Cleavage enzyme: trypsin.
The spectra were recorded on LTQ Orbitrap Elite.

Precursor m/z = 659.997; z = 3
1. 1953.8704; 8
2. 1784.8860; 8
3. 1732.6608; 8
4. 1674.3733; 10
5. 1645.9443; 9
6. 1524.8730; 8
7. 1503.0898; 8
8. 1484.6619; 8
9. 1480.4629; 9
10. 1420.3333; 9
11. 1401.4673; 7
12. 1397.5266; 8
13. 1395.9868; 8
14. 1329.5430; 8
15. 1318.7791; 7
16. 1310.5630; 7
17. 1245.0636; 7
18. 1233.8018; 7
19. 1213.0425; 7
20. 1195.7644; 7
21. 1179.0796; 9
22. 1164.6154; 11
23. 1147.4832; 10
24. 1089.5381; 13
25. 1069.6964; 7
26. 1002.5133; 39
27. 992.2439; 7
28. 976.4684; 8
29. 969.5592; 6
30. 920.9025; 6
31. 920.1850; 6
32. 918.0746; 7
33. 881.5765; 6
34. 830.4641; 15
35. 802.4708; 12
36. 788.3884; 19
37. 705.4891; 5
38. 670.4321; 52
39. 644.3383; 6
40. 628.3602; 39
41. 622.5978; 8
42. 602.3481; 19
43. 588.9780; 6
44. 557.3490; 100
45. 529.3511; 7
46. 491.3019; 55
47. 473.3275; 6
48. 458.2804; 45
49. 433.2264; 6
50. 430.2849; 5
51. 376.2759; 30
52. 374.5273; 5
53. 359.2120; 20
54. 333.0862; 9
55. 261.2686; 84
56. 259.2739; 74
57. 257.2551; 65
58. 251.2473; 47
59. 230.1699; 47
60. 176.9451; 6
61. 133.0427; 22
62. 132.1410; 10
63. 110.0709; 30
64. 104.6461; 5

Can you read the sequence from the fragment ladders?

The uncharged mass of the precursor at m/z 659.997 (3+) is 1976.969 Da.

y ions read from the C-terminal end; the starting point is water plus a proton (19.018):
y1 376.2759: +357.2581 = K(+229.16)
y2 491.3019: +115.0260 = D
y3 628.3602: +137.0583 = H
y4 788.3884: +160.0282 = C(+57.02)
y6 976.4684: +188.0800 = maybe G + M, or S + T; order not shown
MH+ minus the last y ion: 1001.51 = a stretch of undetermined residues

Beginning at a proton (1.007), read the b ions from the N-terminus:
b1 359.2120: +358.2047 = E with the terminal +229.16
b2 458.2804: +99.0684 = V
b3 557.3490: +99.0686 = V
b4 670.4321: +113.0831 = L/I
b5 830.4641: +160.0320 = C(+57.02)
b7 1002.5133: +172.0492 = maybe D + G; order not shown
b8 1089.5381: +87.0248 = S

Given the precursor mass, the b ion at 1089.5381 and the y ion at 788.3884 break bonds that are 101.06 apart: T

So far the sequence reads [+229.1629]-EVVLC[+57.0215][172.0492]STC[+57.0215]HDK[+229.1629], with masses in place of the unread parts. Any L could be I.

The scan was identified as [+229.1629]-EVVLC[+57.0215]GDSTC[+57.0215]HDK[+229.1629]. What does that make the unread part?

172.0492 Da is GD, whose residues add up to 172.048.
Peptide mass: 1976.970 Da (calculated).

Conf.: 0.99
Annotation: H immonium 110.0709; C(cam) immonium 133.0427; tag ion 230.1699; int C[+57.0215]GD 333.0862; b1 359.2120; y1 376.2759; a2 430.2849; b2 458.2804; y2 491.3019; a3 529.3511; b3 557.3490; y3 628.3602; b4 670.4321; y4 788.3884; a5 802.4708; b5 830.4641; y6 976.4684; b7 1002.5133; b8 1089.5381